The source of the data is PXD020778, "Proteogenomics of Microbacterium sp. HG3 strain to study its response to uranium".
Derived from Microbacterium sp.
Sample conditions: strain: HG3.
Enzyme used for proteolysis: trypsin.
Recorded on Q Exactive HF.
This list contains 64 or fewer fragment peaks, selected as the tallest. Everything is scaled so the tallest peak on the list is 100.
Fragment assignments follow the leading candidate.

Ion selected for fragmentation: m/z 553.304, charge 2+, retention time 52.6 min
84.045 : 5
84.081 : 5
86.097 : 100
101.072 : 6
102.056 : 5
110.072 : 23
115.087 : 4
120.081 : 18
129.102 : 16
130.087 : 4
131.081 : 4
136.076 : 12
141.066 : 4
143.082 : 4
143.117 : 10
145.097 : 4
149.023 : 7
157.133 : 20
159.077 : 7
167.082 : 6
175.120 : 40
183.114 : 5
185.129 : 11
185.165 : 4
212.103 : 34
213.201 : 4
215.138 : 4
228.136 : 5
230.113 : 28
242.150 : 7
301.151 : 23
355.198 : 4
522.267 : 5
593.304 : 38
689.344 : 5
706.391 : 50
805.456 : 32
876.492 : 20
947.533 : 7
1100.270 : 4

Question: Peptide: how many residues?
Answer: Residue count: 11.

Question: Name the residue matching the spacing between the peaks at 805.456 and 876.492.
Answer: Gap 71.036: alanine (A), residue mass 71.037.

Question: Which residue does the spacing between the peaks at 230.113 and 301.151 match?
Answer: Spacing 71.038 -> alanine (A), residue mass 71.037.

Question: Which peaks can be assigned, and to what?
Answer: 175.120 -> y1; 522.267 -> y4; 593.304 -> y5; 706.391 -> y6; 805.456 -> y7; 876.492 -> y8; 947.533 -> y9; 159.077 -> b2; 230.113 -> b3; 301.151 -> b4; 141.066 -> b2-H2O; 212.103 -> b3-H2O; 131.081 -> a2; 115.087 -> int. AA-CO; 143.082 -> int. AA; 157.133 -> int. IA-CO; 185.129 -> int. IA; 242.150 -> int. AAV; 84.045 -> Imm-E-H2O; 86.097 -> Imm-L/I; 102.056 -> Imm-E; 120.081 -> Imm-F

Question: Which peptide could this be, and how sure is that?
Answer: ASAAVIAEFAR (near certain, 99%)